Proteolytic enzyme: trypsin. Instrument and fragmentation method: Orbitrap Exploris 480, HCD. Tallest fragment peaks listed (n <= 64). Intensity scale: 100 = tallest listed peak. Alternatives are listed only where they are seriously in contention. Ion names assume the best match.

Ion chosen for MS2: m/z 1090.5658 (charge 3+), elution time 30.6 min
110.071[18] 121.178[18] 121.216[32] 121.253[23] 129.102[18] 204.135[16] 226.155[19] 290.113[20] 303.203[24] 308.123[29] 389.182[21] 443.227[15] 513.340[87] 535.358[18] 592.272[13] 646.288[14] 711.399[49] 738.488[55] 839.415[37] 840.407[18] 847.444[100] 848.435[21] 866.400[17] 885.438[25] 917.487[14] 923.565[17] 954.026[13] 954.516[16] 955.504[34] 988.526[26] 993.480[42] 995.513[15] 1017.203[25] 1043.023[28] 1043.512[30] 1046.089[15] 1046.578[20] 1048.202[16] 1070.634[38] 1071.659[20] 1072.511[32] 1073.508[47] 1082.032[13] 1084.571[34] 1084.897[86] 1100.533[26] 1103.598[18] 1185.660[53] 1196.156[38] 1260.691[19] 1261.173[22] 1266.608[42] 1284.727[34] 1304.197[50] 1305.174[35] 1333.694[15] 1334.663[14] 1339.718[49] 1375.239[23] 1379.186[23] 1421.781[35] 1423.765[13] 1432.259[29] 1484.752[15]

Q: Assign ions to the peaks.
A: {"110.071": "immonium H", "129.102": "y1-18", "204.135": "y2", "226.155": "int(PK)", "290.113": "b3-18", "303.203": "y3", "308.123": "b3", "389.182": "b4-18", "513.340": "y5", "535.358": "int(PKPIV)", "592.272": "b6", "646.288": "b7-17", "711.399": "y13^2", "738.488": "y7", "866.400": "b18-18^2", "923.565": "y9", "954.026": "y18^2", "993.480": "b20^2", "1017.203": "y30^3", "1043.023": "b21^2", "1046.089": "y20^2", "1070.634": "y10", "1084.571": "prec-18^3", "1084.897": "prec-17^3", "1100.533": "b22^2", "1103.598": "y21^2", "1185.660": "y11", "1196.156": "y23^2", "1260.691": "y24^2", "1266.608": "b25^2", "1284.727": "y12", "1304.197": "y25^2", "1339.718": "y26^2", "1375.239": "y27^2", "1379.186": "b27^2", "1421.781": "y13", "1423.765": "y28-17^2", "1432.259": "y28^2"}

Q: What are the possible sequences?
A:
* GYSVNAASEGKDALGEVTVHVDFGQPKPIVGK: 0.99